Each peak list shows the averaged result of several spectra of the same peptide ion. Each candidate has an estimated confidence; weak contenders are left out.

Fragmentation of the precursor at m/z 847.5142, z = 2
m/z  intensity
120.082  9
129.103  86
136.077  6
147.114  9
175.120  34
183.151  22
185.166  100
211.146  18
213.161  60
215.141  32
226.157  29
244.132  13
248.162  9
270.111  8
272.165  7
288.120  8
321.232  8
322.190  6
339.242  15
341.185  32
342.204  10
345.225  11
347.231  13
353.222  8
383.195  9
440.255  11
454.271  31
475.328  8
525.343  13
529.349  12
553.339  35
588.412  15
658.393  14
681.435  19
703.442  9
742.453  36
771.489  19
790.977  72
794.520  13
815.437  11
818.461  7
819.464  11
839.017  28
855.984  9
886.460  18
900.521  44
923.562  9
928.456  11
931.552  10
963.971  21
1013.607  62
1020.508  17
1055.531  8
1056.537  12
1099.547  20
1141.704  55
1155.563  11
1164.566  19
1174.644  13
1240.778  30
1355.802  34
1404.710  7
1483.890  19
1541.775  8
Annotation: 175.120 y1 +R, 345.225 y3 +AV, 529.349 y5 +AI, 658.393 y6 +E, 900.521 y8 +EI, 1013.607 y9 +I, 1141.704 y10 +K, 1240.778 y11 +V, 1355.802 y12 +D, 1483.890 y13 +K, 742.453 y13^2+, 790.977 y14^2+ +P, 211.146 b2 +LP, 339.242 b3 +K, 454.271 b4 +D, 553.339 b5 +V, 681.435 b6 +K, 794.520 b7 +I, 923.562 b8 +E, 321.232 b3-H2O, 183.151 a2, 525.343 a5, 226.157 internal PK, 244.132 internal KD, 341.185 internal PKD, 440.255 internal PKDV
Peptide call: LPKDVKIEIEAIAVR 0.85; or LPKDVKLEIEAIAVR 0.10
Modified residues: none

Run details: The analysed material came from Escherichia coli. The technique used to fragment the peptides was HCD.